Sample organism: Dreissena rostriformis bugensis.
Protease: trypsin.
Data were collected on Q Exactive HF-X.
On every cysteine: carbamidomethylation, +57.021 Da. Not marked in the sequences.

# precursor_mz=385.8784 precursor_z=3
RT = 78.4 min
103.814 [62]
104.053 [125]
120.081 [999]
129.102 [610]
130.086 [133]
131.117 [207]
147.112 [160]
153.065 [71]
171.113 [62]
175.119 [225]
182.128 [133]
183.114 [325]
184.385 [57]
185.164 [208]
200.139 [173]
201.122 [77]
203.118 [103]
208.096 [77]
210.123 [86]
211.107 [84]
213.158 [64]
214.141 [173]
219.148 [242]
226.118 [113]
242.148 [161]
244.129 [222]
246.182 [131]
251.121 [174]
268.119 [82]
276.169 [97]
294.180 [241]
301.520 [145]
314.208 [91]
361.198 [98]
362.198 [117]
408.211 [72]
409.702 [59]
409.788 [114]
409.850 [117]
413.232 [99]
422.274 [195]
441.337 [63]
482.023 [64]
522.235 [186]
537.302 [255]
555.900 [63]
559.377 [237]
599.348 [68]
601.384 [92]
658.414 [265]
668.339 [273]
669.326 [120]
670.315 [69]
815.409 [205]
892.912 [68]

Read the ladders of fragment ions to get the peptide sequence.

Precursor m/z = 385.8784, charge = 3+, neutral mass = 1154.613 Da.

Start at 19.018 (water plus a proton) and follow the y series from the C-terminus:
y1 147.112: +128.094 = K
y2 294.180: +147.068 = F
y3 422.274: +128.094 = K
y4 537.302: +115.028 = D
y5 668.339: +131.037 = M
y6 815.409: +147.070 = F
From the last y ion to the whole peptide (MH+): 340.21 = an unassigned stretch

Partial sequence: [340.21]FMDKFK.

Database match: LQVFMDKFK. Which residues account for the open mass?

Gap 340.21 -> LQV (340.211)
Whole peptide: calculated 1154.616 Da, measured 1154.613.

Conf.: confident
Peak identities: 104.053 is imm(M) | 120.081 is imm(F) | 129.102 is y_1-H2O | 130.086 is y_1-NH3 | 147.112 is y_1 | 242.148 is b_2 | 276.169 is y_2-H2O | 294.180 is y_2 | 408.211 is y_6++ | 422.274 is y_3 | 522.235 is int FMDK | 537.302 is y_4 | 668.339 is y_5 | 815.409 is y_6